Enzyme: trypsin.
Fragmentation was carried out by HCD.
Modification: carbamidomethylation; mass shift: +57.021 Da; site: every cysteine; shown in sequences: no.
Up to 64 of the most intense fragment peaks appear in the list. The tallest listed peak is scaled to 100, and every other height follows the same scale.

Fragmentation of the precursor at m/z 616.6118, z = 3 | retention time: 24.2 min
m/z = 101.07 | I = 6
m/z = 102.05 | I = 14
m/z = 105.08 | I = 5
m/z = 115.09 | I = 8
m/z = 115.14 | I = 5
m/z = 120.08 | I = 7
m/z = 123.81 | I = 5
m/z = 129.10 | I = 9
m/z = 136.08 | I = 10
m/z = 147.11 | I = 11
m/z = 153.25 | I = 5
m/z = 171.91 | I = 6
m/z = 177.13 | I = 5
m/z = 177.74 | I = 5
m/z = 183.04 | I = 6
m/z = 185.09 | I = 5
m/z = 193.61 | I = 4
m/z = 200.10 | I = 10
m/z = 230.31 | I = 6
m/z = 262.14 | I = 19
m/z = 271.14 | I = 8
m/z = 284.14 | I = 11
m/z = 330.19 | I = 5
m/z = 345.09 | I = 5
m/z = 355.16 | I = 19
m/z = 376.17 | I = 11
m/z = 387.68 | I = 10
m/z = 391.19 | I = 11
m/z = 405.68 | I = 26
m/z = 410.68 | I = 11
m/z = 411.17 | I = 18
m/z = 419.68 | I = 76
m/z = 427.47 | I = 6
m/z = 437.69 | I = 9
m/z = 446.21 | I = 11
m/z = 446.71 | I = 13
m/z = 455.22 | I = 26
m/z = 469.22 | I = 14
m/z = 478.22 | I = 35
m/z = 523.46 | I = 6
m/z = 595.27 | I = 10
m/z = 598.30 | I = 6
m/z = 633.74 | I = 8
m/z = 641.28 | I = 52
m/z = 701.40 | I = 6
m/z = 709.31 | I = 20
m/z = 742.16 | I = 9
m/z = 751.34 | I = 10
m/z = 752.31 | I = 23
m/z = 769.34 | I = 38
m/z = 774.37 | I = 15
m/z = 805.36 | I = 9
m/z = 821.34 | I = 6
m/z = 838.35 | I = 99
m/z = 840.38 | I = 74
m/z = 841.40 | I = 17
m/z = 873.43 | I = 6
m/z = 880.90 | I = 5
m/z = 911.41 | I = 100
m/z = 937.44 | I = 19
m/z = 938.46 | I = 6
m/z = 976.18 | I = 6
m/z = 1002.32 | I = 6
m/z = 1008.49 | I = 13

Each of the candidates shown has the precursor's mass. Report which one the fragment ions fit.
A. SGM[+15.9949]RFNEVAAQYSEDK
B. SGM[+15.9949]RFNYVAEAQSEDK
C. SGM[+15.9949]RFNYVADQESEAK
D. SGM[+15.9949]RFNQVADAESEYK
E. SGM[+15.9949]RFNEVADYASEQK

A, sequence SGM[+15.9949]RFNEVAAQYSEDK.

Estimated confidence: 99%
Fragment assignments: 911.41 (y8+) | 838.35 (b7+) | 419.68 (b7++) | 840.38 (y7+) | 641.28 (y5+) | 769.34 (y6+) | 478.22 (y4+) | 752.31 (y6-NH3+) | 709.31 (b6+) | 355.16 (b6++) | 262.14 (y2+) | 411.17 (b7-NH3++) | 102.05 (immonium E) | 469.22 (b8++) | 376.17 (y6-H2O++) | 410.68 (b7-H2O++) | 147.11 (y1+) | 391.19 (y3+) | 595.27 (b5+) | 136.08 (immonium Y) | 751.34 (y6-H2O+) | 200.10 (internal-AQ) | 129.10 (y1-H2O+) | 271.14 (internal-AAQ) | 120.08 (immonium F) | 101.07 (immonium Q) | 880.90 (y15++)